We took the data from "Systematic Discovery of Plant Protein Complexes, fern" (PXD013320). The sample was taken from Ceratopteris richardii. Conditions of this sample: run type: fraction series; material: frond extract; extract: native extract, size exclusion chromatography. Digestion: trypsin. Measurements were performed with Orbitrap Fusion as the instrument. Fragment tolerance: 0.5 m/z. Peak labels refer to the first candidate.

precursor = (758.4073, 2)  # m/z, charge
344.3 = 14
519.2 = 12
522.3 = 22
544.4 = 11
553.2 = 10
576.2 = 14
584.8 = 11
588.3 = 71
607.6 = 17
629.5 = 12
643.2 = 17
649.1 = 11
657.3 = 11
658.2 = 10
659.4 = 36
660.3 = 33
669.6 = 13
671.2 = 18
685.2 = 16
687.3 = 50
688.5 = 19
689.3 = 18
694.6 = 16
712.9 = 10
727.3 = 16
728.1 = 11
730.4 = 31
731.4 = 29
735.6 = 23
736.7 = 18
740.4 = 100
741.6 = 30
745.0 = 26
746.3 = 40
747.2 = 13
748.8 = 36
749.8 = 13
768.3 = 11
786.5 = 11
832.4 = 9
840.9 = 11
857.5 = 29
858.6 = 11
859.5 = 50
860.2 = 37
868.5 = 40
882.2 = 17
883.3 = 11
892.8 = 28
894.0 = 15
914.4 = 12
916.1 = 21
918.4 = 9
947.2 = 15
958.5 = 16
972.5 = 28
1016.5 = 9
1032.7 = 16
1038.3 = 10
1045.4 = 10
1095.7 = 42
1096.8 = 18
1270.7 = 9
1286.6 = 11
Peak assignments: 659.4 -> y7, 730.4 -> y8, 859.5 -> y9, 972.5 -> y10, 522.3 -> y11++, 588.3 -> y12++, 544.4 -> b5, 657.3 -> b6, 786.5 -> b7, 857.5 -> b8, 914.4 -> b9, 1270.7 -> b13, 1286.6 -> y13-NH3, 858.6 -> b8 13C
Peptide candidates:
* VLEMAIEAGADAVVK, probability 99%
Elemental formula: C66H114N16O22S | Mass error: -0.9 ppm | Matched intensity: 25% | Cleavages seen: 8 of 14 | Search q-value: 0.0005 | Protein's organism: Ceratopteris richardii